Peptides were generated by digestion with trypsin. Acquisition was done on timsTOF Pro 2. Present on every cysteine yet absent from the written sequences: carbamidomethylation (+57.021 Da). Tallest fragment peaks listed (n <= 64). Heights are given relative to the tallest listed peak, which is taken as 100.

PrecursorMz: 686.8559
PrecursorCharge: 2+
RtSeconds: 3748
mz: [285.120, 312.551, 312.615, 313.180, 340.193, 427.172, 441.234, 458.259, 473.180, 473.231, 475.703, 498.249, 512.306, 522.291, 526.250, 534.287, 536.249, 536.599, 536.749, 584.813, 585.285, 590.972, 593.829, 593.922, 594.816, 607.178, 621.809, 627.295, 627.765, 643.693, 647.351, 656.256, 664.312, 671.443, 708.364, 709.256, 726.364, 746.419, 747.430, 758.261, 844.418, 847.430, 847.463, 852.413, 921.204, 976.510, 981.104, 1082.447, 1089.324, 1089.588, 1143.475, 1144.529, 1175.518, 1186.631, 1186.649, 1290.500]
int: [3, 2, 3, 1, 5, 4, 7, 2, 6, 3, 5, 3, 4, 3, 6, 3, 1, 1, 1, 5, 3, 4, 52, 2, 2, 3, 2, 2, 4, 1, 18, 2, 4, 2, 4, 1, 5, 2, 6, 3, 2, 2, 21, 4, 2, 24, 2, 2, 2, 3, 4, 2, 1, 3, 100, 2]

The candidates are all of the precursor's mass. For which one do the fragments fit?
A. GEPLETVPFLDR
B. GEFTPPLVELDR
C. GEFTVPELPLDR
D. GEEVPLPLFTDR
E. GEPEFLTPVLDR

It is A, GEPLETVPFLDR.

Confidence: 99%
Annotated peaks: 441.234 is internal-PLET, 526.250 is b5, 584.813 is y10-H2O^2+, 593.829 is y10^2+, 627.295 is b6, 647.351 is y5, 708.364 is b7-H2O, 726.364 is b7, 746.419 is y6, 847.463 is y7, 976.510 is y8, 1089.588 is y9, 1186.649 is y10